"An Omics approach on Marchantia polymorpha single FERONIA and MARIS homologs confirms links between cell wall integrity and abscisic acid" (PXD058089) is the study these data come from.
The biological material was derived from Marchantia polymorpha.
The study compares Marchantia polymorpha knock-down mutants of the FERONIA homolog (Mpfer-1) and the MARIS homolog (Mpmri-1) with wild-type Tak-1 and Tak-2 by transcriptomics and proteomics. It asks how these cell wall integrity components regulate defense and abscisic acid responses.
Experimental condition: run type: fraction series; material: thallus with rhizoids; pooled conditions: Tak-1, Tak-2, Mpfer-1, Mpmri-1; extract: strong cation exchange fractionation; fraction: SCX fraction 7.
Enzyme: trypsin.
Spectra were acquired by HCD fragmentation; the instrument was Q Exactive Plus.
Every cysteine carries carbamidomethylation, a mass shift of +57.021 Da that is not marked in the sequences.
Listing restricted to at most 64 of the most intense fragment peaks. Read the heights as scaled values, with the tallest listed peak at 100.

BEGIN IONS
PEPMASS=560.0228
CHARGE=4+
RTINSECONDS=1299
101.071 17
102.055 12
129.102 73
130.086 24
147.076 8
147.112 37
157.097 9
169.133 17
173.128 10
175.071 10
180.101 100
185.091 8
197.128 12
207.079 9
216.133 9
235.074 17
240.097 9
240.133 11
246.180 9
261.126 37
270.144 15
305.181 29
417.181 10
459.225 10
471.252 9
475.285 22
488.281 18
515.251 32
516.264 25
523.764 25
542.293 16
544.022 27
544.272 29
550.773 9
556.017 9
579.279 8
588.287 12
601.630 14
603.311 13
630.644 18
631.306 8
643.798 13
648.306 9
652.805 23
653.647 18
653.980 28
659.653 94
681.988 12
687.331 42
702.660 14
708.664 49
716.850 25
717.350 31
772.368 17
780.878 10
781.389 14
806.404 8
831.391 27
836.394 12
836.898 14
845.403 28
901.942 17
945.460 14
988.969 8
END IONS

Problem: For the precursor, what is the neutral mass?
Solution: 2236.062 Da, calculated as (m/z − 1.00728) × 4.

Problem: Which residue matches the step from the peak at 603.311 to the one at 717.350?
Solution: The spacing of 114.039 matches asparagine (N), whose residue mass is 114.043.

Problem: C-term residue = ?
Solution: Lysine [K].

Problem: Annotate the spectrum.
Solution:
147.112 → y1+
246.180 → y2+
488.281 → y4+
603.311 → y5+
717.350 → y6+
831.391 → y7+
523.764 → y9++
588.287 → y10++
652.805 → y11++
716.850 → y12++
780.878 → y13++
845.403 → y14++
901.942 → y15++
601.630 → y15+++
945.460 → y16++
630.644 → y16+++
988.969 → y17++
659.653 → y17+++
708.664 → y18+++
261.126 → b2+
129.102 → y1-H2O+
130.086 → y1-NH3+
471.252 → y4-NH3+
515.251 → y9-NH3++
579.279 → y10-H2O++
643.798 → y11-H2O++
772.368 → y13-NH3++
836.394 → y14-H2O++
197.128 → b2-CH4SO+
417.181 → b4-H2O+
544.022 → p-CH4SO++++
147.076 → SS-CO internal
175.071 → SS internal
207.079 → M[Oxidation]S-CO internal
216.133 → SK internal
235.074 → M[Oxidation]S internal
101.071 → Imm-Q
102.055 → Imm-E
544.272 → p-CH4SO++++ isotope
836.898 → y14-H2O++ isotope

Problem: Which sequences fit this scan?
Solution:
* IM[Oxidation]SSIEQKEESKNNDQNVK [99%]

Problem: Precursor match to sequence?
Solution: Theory gives m/z 560.0233; the error is then -0.9 ppm.

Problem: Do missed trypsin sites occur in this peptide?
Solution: 2 found, after K8 and K12.

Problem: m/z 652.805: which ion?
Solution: m/z 652.805, ion y11++, the last 11 residues (EESKNNDQNVK), charge 2+.

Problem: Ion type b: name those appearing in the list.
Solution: b2.